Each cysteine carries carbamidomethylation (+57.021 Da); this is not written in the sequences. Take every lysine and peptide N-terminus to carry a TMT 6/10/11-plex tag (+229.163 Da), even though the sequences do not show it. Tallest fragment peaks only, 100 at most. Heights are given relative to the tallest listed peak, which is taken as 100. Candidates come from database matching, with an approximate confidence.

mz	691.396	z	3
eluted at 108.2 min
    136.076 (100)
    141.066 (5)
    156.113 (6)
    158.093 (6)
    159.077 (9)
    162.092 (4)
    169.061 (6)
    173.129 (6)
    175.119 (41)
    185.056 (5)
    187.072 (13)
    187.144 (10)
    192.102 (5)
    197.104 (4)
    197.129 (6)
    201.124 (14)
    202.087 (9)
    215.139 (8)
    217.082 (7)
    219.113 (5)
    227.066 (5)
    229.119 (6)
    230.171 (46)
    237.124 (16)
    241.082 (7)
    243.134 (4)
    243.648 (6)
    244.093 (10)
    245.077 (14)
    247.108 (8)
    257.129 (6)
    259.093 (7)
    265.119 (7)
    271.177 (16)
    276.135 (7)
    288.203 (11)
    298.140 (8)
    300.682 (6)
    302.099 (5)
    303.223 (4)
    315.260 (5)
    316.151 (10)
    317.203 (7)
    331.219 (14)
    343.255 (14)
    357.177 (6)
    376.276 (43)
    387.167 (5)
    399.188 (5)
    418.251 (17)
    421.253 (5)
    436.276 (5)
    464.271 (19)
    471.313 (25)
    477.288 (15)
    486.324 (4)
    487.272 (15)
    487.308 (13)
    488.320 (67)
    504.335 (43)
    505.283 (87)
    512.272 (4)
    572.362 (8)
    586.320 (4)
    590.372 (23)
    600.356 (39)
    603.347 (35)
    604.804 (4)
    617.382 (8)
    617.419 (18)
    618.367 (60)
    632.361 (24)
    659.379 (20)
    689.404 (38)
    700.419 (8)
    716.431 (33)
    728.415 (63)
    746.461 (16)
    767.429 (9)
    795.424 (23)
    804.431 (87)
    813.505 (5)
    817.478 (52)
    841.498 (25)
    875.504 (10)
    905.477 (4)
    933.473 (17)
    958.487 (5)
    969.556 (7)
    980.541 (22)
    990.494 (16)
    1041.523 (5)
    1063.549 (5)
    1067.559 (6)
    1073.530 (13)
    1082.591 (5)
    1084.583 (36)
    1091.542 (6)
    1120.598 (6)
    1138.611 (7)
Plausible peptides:
* LQEQLQDLEELQK: 99%
Mods: only the fixed ones
Elemental formula: C85[13C]8H156N20[15N]2O30
Matched intensity: 26%
Bond coverage: 12 of 12
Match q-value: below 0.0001
Protein: Nuclear mitotic apparatus protein 1 (Numa1, E9Q7G0)
Residues: 1613-1625
Taxon: Mus musculus
Measured neutral mass: 2071.166 Da
Order not shown by the fragments: none
Peak identities: 728.415: b4, 230.171: cleaved tag, 376.276: y1, 504.335: y2, 600.356: b3, 1084.583: b7, 471.313: b2, 841.498: b5, 617.419: y3, 746.461: y4, 343.255: b1, 487.308: y2-NH3, 875.504: y5, 700.419: a4, 572.362: a3, 969.556: b6, 357.177: internal LQD, 1067.559: b7-NH3, 813.505: a5, 315.260: a1, 486.324: y2-H2O
Apparently also in the isolation window: TSSIADEGTYTLDSILR (3+), giving 175.119: y1, 288.203: y2, 418.251: b2, 488.320: y4, 505.283: b3, 603.347: y5, 618.367: b4, 689.404: b5, 716.431: y6, 804.431: b6, 817.478: y7, 933.473: b7, 980.541: y8, 990.494: b8, 1091.542: b9, 1138.611: y10

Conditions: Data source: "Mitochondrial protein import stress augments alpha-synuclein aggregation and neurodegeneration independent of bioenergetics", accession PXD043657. The sample was obtained from Mus musculus. Conditions of this sample: material: spinal cord, Triton X-100 insoluble fraction; extract: 0.5% Triton X-100 insoluble fraction. Cleaved with trypsin. Instrument | Orbitrap Fusion Lumos.